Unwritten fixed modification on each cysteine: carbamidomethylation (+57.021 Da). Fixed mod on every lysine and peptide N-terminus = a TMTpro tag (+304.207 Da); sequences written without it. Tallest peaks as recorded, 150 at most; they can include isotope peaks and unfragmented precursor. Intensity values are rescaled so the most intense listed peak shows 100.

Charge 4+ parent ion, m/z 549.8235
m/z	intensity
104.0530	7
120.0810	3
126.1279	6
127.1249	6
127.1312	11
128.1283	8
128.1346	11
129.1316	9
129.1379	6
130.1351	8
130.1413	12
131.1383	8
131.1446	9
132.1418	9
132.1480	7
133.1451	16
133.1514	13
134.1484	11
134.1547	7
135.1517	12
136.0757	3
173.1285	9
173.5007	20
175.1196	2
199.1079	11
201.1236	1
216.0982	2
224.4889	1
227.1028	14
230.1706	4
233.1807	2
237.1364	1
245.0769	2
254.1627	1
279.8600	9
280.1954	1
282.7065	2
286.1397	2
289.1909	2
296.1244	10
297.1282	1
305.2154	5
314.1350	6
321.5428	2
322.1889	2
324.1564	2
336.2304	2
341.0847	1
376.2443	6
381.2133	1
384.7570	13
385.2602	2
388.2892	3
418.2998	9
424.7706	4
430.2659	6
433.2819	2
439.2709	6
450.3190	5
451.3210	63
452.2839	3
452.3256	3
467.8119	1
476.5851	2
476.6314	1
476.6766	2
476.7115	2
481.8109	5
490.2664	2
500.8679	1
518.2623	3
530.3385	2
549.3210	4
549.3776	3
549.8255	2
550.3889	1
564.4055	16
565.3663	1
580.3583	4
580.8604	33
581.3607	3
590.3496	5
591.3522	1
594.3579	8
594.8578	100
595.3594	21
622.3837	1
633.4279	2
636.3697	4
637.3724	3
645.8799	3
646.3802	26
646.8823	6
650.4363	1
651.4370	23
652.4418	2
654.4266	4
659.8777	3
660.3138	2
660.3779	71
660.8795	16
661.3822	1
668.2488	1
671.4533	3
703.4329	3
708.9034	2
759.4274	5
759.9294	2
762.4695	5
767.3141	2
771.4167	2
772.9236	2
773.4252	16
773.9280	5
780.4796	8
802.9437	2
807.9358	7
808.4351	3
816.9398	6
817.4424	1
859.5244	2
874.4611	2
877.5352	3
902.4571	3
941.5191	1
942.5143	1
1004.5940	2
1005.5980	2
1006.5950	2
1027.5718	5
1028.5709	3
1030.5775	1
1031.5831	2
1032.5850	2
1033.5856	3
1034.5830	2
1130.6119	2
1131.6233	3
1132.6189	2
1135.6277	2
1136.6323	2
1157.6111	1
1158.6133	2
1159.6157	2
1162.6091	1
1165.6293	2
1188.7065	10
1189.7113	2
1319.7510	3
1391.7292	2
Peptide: LPRPPPPEMPESLK [firm, 99%]
Formula: C88[13C]14H168N20[15N]4O26S; Share of listed intensity explained: 72%; Bonds covered: 12 of 13; Source protein: Solute carrier family 25 member 3 (Slc25a3, Q8VEM8); Protein's organism: Mus musculus; Precursor neutral mass: 2195.265 Da; Stretches of unproven order: P2-R3
Peak annotations:
451.3210  y1
564.4055  y2
282.7065  y2 2+
651.4370  y3
780.4796  y4
877.5352  y5
439.2709  y5 2+
418.2998  b1
671.4533  b3
336.2304  b3 2+
384.7570  b4 2+
433.2819  b5 2+
481.8109  b6 2+
530.3385  b7 2+
1188.7065  b8
594.8578  b8 2+
1319.7510  b9
660.3779  b9 2+
708.9034  b10 2+
773.4252  b11 2+
816.9398  b12 2+
633.4279  y3-H2O
762.4695  y4-H2O
859.5244  y5-H2O
430.2659  y5-H2O 2+
654.4266  b3-NH3
376.2443  b4-NH3 2+
424.7706  b5-NH3 2+
807.9358  b12-H2O 2+
549.8255  parent 4+
173.1285  SL-CO internal
199.1079  PE-CO internal
201.1236  SL internal
227.1028  PE internal
254.1627  PR internal
296.1244  PES-H2O internal
314.1350  PES internal
324.1564  PPE internal
518.2623  PPPPE internal
104.0530  imm M
305.2154  whole tag
126.1279  reporter ion
127.1249  reporter ion
127.1312  reporter ion
128.1283  reporter ion
128.1346  reporter ion
129.1316  reporter ion
129.1379  reporter ion
130.1351  reporter ion
130.1413  reporter ion
131.1383  reporter ion
131.1446  reporter ion
132.1418  reporter ion
132.1480  reporter ion
133.1451  reporter ion
133.1514  reporter ion
134.1484  reporter ion
134.1547  reporter ion
135.1517  reporter ion
297.1282  PES-H2O internal 13C
385.2602  b4 2+ 13C
452.3256  y1 13C
595.3594  b8 2+ 13C
652.4418  y3 13C
660.8795  b9 2+ 13C
661.3822  b9 2+ 13C2
773.9280  b11 2+ 13C
808.4351  b12-H2O 2+ 13C
817.4424  b12 2+ 13C
1189.7113  b8 13C

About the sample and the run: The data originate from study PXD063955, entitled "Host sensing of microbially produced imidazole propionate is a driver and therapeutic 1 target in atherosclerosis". The sample was sourced from Mus musculus. Digestion was done with trypsin. How were the spectra acquired? On Orbitrap Fusion, using HCD.